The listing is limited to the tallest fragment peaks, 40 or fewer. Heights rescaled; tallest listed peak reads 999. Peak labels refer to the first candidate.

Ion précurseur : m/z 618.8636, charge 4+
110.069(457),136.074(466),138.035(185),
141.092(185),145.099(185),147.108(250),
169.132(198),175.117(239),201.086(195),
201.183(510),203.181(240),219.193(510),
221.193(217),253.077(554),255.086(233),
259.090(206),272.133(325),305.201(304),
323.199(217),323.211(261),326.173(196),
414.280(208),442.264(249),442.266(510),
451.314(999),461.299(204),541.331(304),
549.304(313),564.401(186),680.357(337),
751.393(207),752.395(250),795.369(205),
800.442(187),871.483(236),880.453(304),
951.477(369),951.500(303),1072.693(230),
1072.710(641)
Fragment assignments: 175.12 -> y1 +R, 549.30 -> y4 +FLN, 680.36 -> y5 +M, 751.39 -> y6 +A, 951.48 -> y8 +AE, 442.27 -> b1 +[+304.2054]-H, 541.33 -> b2 +V, 1072.71 -> b4 +VK[+304.2054], 272.13 -> y2-NH3, 414.28 -> a1, 110.07 -> immonium H
Best candidate: [+304.2054]-HVVK[+304.2054]PGPVVAEAMFLNR
Match confidence: near certain, 99%
Calculated monoisotopic mass: 2471.4296 Da; Precursor mass error: -1.8 ppm; Bond coverage: 8 of 16; Observed mass: 2471.425 Da; Residues the ladder does not order: V3-K4, P5-V9, A10-E11, F14-N16

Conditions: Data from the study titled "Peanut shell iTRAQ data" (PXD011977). The biological material was derived from Arachis hypogaea. Conditions of this sample: run type: fraction series; material: shell; extract: high-pH reversed-phase peptide fraction; itraq channels: mixed treatment conditions. Proteins were digested with trypsin. These spectra were measured on TripleTOF 5600.